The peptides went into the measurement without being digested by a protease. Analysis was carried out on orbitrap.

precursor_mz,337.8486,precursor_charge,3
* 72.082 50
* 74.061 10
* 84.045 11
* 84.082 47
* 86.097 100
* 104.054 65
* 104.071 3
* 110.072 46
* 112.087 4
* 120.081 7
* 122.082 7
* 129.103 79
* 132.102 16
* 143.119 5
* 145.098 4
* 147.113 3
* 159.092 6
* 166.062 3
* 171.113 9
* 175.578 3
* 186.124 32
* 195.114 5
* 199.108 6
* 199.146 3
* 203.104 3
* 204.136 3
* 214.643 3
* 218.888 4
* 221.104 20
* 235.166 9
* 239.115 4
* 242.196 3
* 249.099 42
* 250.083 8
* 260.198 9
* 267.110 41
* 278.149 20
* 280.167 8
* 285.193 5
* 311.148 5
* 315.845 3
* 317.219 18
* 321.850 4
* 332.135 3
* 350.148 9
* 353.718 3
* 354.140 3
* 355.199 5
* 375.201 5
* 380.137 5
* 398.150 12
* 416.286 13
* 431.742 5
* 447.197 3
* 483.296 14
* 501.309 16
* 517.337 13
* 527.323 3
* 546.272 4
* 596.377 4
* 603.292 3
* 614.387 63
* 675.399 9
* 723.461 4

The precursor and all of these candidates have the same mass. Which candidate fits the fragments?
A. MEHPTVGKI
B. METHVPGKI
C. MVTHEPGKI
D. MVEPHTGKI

A, sequence MEHPTVGKI.

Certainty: very high, 99%
Marked peaks: [(72.082, "immonium V"), (74.061, "immonium T"), (84.045, "immonium E-H2O"), (84.082, "immonium K-NH3"), (86.097, "immonium L/I"), (104.054, "immonium M"), (110.072, "immonium H"), (132.102, "y1"), (171.113, "internal PT-CO"), (186.124, "internal GK"), (199.108, "internal PT"), (239.115, "internal EH-CO"), (249.099, "internal EH-H2O"), (260.198, "y2"), (267.110, "internal EH"), (285.193, "internal VGK"), (317.219, "y3"), (355.199, "internal PTVG"), (380.137, "b3-H2O"), (398.150, "b3"), (416.286, "y4"), (431.742, "y8-H2O^2+"), (483.296, "internal PTVGK"), (517.337, "y5"), (596.377, "y6-H2O"), (614.387, "y6")]